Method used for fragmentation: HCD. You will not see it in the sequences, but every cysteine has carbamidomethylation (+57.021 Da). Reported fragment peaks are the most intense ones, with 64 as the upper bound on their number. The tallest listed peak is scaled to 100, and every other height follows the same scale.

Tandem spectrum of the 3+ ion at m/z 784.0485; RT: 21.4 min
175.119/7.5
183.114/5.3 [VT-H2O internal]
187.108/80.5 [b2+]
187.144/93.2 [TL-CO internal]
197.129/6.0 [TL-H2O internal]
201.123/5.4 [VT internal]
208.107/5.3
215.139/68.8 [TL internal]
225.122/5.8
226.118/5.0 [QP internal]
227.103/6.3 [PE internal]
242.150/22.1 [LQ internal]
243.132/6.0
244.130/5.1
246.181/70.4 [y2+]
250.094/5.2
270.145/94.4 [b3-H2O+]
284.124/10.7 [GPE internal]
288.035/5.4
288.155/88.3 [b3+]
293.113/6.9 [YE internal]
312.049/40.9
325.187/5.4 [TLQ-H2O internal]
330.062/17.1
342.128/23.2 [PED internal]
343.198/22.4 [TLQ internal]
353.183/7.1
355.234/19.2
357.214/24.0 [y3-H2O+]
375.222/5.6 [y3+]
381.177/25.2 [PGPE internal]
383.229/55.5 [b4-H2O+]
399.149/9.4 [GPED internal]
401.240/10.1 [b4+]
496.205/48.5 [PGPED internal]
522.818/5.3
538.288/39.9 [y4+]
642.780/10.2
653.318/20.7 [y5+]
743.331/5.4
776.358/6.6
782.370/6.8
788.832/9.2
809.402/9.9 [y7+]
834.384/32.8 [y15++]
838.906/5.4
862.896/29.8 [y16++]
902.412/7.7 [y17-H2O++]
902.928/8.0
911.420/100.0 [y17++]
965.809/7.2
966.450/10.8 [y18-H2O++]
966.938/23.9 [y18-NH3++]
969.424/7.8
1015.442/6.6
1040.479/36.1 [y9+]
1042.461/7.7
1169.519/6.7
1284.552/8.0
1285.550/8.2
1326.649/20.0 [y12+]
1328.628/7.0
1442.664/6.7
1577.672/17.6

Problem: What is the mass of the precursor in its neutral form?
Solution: Subtract 1.00728 from the m/z and multiply the result by 3: 2349.124 Da.

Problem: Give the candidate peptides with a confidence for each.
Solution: SVTLQPGPEDTGKACGVDYEVK 99%

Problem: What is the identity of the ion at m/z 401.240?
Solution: m/z 401.240 corresponds to b4+, i.e. the first 4 residues (SVTL), charge 1+.

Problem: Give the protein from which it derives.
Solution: Beta-arrestin-1 (ARRB1, P49407), residues 126 to 147.